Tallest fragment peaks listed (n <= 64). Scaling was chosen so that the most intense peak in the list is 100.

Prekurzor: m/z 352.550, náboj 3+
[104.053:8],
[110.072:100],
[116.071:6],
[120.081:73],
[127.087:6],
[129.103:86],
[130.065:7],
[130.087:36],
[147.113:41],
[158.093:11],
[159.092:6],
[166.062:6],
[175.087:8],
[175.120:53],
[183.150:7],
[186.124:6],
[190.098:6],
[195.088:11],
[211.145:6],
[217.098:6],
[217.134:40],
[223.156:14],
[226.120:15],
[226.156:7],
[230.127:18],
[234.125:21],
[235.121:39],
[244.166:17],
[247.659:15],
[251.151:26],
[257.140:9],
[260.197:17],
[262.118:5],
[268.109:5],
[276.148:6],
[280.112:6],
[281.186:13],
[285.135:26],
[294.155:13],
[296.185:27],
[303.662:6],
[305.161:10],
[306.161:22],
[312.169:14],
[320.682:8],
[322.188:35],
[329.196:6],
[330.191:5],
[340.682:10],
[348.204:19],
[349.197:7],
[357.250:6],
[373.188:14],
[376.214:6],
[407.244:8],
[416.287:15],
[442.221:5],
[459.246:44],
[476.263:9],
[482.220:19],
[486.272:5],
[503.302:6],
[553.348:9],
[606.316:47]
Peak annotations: y1 = 147.11, y2 = 260.20, y4 = 416.29, y5 = 553.35, b4 = 503.30, b5 2+ = 320.68, b6 2+ = 349.20, y1-H2O = 129.10, y1-NH3 = 130.09, b2-NH3 = 226.12, b3-NH3 = 373.19, b4-NH3 = 486.27, b5-NH3 2+ = 312.17, b6-NH3 2+ = 340.68, internal HGV = 294.16, internal LHGV = 407.24, immonium H = 110.07, immonium F = 120.08
Candidates, best first: {"KNFLHGVLK": "near certain, 99%"}
Mods: none
Molecular formula: C50H82N14O11
Monoisotopic mass: 1054.6287 Da
Backbone bonds with an ion: 5 of 8
Protein: Mannose-1-phosphate guanyltransferase (NCU02414, Q7S4E5)
Protein positions: 265-273
Organism: Neurospora crassa
Precursor neutral mass: 1054.628 Da

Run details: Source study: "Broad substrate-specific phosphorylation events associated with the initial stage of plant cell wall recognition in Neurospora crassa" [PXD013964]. Sample organism: Neurospora crassa. Experimental condition: strain: FGSC 2489; genotype: wild type; medium: Vogel's salts, pre-grown on 2% sucrose; treatment: cellobiose; dose: 0.5%; time: 2 minute. The digest was prepared with trypsin. Instrument = Q Exactive.